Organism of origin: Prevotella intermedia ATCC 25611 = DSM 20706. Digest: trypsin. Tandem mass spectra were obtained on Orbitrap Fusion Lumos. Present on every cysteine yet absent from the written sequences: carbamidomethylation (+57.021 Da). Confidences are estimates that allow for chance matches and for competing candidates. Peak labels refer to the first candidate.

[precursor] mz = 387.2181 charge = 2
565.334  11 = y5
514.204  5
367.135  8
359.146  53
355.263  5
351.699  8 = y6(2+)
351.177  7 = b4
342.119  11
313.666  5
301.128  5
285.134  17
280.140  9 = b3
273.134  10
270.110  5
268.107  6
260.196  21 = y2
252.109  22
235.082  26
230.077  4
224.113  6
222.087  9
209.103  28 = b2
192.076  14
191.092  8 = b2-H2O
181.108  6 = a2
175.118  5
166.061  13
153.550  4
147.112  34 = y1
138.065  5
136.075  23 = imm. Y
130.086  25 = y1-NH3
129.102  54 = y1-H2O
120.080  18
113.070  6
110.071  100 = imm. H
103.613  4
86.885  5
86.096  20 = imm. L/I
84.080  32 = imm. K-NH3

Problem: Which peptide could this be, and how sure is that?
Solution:
1. AHAAYLK, secure, 99%

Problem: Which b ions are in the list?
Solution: b2, b3 and b4.

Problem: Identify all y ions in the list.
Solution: y1, y2, y5 and y6.